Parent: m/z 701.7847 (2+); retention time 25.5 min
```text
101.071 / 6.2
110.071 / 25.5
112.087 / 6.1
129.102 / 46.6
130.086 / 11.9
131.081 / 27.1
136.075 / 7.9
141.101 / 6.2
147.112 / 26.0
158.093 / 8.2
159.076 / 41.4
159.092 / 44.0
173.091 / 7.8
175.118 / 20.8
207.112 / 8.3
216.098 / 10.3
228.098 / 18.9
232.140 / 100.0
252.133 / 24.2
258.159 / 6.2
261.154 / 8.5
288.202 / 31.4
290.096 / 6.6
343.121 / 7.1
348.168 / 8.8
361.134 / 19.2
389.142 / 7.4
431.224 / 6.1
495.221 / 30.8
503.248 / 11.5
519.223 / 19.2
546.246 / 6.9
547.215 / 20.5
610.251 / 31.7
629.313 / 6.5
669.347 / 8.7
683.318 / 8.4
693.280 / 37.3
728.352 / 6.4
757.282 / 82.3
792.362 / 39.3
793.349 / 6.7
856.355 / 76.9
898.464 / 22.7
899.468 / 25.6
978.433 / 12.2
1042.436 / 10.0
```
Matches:
- ASSDWVM[Oxidation]DSM[Oxidation]NK: 99%
Modified residues: oxidation on M7 and oxidation on M10
Formula: C56H87N15O23S2
Calculated monoisotopic mass: 1401.5541 Da
Matched intensity: 57%
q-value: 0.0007
Neutral mass: 1401.555 Da
Ion assignments:
```text
101.071 / 6.2 "n/a"
110.071 / 25.5 "n/a"
112.087 / 6.1 "n/a"
129.102 / 46.6 "y1-H2O+"
130.086 / 11.9 "y1-NH3+"
131.081 / 27.1 "a2+"
136.075 / 7.9 "n/a"
141.101 / 6.2 "n/a"
147.112 / 26.0 "y1+"
158.093 / 8.2 "n/a"
159.076 / 41.4 "b2+"
159.092 / 44.0 "immonium W"
173.091 / 7.8 "n/a"
175.118 / 20.8 "n/a"
207.112 / 8.3 "n/a"
216.098 / 10.3 "n/a"
228.098 / 18.9 "b3-H2O+"
232.140 / 100.0 "n/a"
252.133 / 24.2 "n/a"
258.159 / 6.2 "n/a"
261.154 / 8.5 "y2+"
288.202 / 31.4 "n/a"
290.096 / 6.6 "internal SSD"
343.121 / 7.1 "b4-H2O+"
348.168 / 8.8 "n/a"
361.134 / 19.2 "b4+"
389.142 / 7.4 "internal SDW"
431.224 / 6.1 "y4-CH4SO+"
495.221 / 30.8 "y4+"
503.248 / 11.5 "n/a"
519.223 / 19.2 "n/a"
546.246 / 6.9 "y5-CH4SO+"
547.215 / 20.5 "b5+"
610.251 / 31.7 "y5+"
629.313 / 6.5 "n/a"
669.347 / 8.7 "n/a"
683.318 / 8.4 "n/a"
693.280 / 37.3 "y6-CH4SO+"
728.352 / 6.4 "n/a"
757.282 / 82.3 "y6+"
792.362 / 39.3 "n/a"
793.349 / 6.7 "n/a"
856.355 / 76.9 "y7+"
898.464 / 22.7 "n/a"
899.468 / 25.6 "n/a"
978.433 / 12.2 "y8-CH4SO+"
1042.436 / 10.0 "y8+"
```

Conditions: The protein sample was treated with trypsin for digestion. MS used: Q Exactive HF.